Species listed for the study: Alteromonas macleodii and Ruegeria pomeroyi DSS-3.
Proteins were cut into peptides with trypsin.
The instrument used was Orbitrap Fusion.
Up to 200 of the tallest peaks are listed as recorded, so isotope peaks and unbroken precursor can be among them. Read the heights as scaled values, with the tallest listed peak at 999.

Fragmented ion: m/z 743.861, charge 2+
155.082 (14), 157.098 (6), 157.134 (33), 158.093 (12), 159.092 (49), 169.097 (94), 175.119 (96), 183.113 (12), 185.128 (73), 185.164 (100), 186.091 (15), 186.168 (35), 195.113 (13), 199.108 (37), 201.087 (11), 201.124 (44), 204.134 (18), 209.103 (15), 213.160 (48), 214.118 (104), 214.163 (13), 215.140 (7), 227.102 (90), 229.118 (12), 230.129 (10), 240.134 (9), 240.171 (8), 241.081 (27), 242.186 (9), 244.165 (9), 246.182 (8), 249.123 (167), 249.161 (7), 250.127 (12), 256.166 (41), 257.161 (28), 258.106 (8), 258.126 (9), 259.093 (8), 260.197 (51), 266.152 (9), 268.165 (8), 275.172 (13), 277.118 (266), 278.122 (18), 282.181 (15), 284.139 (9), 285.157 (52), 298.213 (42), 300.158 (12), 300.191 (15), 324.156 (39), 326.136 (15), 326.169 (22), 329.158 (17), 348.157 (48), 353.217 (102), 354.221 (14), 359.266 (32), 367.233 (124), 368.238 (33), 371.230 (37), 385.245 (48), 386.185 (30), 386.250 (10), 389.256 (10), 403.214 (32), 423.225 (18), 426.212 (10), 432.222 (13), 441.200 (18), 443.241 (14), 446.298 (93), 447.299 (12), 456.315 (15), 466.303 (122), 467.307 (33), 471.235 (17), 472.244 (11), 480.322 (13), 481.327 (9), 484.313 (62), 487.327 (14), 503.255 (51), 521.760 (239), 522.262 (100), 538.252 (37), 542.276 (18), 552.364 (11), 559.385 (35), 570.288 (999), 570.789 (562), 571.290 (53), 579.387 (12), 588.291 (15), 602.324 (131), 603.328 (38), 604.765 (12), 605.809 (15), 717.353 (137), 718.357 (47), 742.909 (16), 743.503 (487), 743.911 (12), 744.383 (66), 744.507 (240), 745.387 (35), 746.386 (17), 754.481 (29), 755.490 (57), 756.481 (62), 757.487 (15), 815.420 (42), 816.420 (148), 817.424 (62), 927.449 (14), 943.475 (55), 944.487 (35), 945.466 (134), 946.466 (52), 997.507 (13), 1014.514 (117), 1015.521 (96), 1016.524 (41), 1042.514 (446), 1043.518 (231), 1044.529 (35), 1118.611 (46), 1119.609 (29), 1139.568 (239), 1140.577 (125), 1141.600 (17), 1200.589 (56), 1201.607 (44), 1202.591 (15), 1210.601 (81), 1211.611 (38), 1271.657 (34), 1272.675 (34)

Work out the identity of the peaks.
y10++ (570.29) | y10++ 13C (570.79) | y9 (1042.51) | b2 (277.12) | y9++ (521.76) | y10 (1139.57) | y9 13C (1043.52) | a2 (249.12) | y7 (816.42) | y6 (717.35) | y8 (945.47) | y5 (602.32) | y10 13C (1140.58) | y9++ 13C (522.26) | y1 (175.12) | int AP (169.10) | int PE (227.10) | y11 (1210.60) | y7 13C (817.42) | y10++ 13C2 (571.29) | y8 13C (946.47) | y4 (503.26) | b3 (348.16) | y6 13C (718.36) | int EV-CO (201.12) | int PPE (324.16) | y11 13C (1211.61) | y5 13C (603.33) | int PPEVD (538.25) | int PE-CO (199.11) | y9 13C2 (1044.53) | int PEV (326.17) | int PPEV (423.23) | b2 13C (278.12) | int PEVD (441.20) | y11++ (605.81) | y8-H2O (927.45) | y3 (432.22) | int PP (195.11) | y1-NH3 (158.09) | int EV (229.12) | a2 13C (250.13) | int EA (201.09) | int APP (266.15) | int QE (258.11)

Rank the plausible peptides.
FEAPPEVDVAQER
Confidence in the match: 99%

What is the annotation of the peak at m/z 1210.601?
Identity of m/z 1210.601: y11 - the last 11 residues (APPEVDVAQER), charge 1+.